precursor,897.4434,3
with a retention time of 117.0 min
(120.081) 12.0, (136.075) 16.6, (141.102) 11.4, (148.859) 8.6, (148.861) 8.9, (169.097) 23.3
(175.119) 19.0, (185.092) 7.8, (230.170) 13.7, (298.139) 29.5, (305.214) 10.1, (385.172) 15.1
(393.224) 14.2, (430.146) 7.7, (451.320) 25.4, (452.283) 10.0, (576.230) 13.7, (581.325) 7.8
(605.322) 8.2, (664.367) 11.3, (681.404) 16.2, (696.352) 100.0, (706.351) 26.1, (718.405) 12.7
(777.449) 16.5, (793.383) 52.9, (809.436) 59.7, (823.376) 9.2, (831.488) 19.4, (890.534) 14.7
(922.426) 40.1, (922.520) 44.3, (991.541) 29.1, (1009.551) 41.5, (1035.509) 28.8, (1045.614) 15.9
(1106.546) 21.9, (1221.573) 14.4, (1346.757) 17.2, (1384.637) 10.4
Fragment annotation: imm. F (120.08), imm. Y (136.08), int(PA-CO) (141.10), int(PA) (169.10), y1 (175.12), int(SP) (185.09), int(PAE) (298.14), cleaved tag (305.21), int(SPAE) (385.17), y3 (393.22), b1 (452.28), int(PAEYD) (576.23), b2 (581.33), b3 (696.35), y6 (706.35), y7 (793.38), b4 (809.44), y8 (922.43), b5 (922.52), b6-H2O (991.54), b6 (1009.55), y9 (1035.51), y10 (1106.55), y11 (1221.57), y12 (1384.64)
Interpretation: [+304.2071]-FEDILSPAEYDALESPSEAFR
Confidence: near certain
Molecular formula: C115[13C]7H181N25[15N]2O41
Mass error: -0.0 ppm
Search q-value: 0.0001
Protein match: DNA-directed RNA polymerase I subunit RPA49 (Polr1e, Q8K202)
Position in protein: 279-299
Species: Mus musculus
Order not fixed by the main ion series: P7-E9, P16-E18, A19-F20

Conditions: Sample organism: Mus musculus. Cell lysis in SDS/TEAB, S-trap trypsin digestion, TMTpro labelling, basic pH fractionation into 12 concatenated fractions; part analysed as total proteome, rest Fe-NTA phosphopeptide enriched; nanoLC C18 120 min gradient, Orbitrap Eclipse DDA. Recorded for this sample: material: chondrocytes; extract: total protein (unenriched); fraction: 07. Proteolytic enzyme: trypsin.